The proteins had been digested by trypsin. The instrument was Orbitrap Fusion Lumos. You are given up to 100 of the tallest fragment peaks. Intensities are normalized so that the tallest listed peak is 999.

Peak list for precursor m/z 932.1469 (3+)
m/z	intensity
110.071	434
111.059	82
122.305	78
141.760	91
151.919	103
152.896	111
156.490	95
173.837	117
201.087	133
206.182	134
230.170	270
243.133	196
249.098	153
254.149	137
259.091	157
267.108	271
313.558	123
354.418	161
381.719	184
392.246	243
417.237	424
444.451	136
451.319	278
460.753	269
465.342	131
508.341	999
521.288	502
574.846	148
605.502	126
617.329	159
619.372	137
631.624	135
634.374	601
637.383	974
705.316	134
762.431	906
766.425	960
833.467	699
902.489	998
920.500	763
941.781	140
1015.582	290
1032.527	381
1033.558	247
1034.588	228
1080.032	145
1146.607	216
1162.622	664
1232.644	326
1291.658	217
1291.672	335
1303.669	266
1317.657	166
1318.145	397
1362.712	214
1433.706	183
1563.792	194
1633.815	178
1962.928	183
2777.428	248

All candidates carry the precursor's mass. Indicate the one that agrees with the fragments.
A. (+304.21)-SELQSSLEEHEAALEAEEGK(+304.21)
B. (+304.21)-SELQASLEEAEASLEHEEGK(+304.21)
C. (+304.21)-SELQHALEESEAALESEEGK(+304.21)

B.

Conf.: 0.99
Peak annotations: Imm-H 110.071; int(EA) 201.087; int(EL) 243.133; int(EH-H2O) 249.098; int(EE) 259.091; int(EH) 267.108; b1 392.246; y1 451.319; y2 508.341; b2 521.288; y3-H2O 619.372; b3 634.374; y3 637.383; b4 762.431; y4 766.425; b5 833.467; b6-H2O 902.489; b6 920.500; b7-H2O 1015.582; y6 1032.527; b8 1162.622; y8 1232.644; b9 1291.672; y9 1303.669; b10 1362.712